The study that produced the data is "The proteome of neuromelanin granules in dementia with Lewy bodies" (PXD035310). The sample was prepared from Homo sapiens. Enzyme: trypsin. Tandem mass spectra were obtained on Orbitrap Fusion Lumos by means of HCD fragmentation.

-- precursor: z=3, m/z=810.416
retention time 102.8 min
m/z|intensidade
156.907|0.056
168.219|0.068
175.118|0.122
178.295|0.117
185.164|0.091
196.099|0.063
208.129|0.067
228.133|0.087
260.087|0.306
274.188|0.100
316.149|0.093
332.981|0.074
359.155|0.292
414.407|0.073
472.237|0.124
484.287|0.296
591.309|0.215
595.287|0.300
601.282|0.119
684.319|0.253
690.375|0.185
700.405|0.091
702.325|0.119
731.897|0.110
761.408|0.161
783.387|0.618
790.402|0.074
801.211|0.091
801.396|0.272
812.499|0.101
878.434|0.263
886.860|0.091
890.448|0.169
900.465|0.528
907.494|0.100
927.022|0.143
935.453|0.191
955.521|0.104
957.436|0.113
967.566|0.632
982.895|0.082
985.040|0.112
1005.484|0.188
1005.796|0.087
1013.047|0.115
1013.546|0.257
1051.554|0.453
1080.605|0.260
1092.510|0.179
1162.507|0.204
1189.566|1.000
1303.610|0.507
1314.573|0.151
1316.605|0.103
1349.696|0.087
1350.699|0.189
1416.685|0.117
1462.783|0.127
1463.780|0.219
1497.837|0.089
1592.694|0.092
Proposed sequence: [Carbamidomethyl]-SDVLETVVLINPSDEAVSTEVR [low, 60%] / SD[Carbamidomethyl]VLETVVLINPSDEAVSTEVR [very low, 10%]
Localization is not certain.
Matched peaks, taking the likeliest candidate:
1189.566,y(11)
783.387,b(7)-18
900.465,b(8)
1303.610,y(12)
260.087,b(2)
595.287,y(11)^2
359.155,b(3)
801.396,b(7)
1013.546,b(9)
684.319,b(6)-18
591.309,y(5)
1005.484,y(9)
690.375,y(6)
1092.510,y(10)
890.448,y(8)
761.408,y(7)
472.237,b(4)
175.118,y(1)
702.325,b(6)
601.282,b(5)
1416.685,y(13)
274.188,y(2)
228.133,IN internal